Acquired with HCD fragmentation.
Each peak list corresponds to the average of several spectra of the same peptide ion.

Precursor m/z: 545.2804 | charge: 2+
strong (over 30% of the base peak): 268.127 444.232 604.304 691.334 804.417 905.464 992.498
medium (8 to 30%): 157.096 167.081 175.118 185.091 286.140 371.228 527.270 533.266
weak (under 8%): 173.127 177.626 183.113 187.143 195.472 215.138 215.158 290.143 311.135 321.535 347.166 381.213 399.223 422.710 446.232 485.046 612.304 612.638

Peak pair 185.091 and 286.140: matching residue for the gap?
The two peaks differ by 101.049; this matches threonine (T), residue mass 101.048.

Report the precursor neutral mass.
Evaluating 2 × (m/z − 1.00728) gives 1088.546 Da.

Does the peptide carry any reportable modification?
None.

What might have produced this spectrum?
PSTLSASVGDR
Match confidence: 0.99
Next best: -

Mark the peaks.
157.096 a2, 167.081 b2-H2O, 175.118 y1, 185.091 b2, 187.143 int. TL-CO, 215.138 int. TL, 268.127 b3-H2O, 286.140 b3, 290.143 y2, 347.166 y3, 371.228 a4, 381.213 b4-H2O, 399.223 b4, 444.232 y9-H2O++, 446.232 y4, 533.266 y5, 604.304 y6, 691.334 y7, 804.417 y8, 905.464 y9, 992.498 y10

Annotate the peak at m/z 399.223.
m/z: 399.223 | Ion: b4 | Description: the first 4 residues (PSTL), charge 1+

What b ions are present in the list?
b2, b3 and b4.

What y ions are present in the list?
y1, y2, y3, y4, y5, y6, y7, y8, y9 and y10.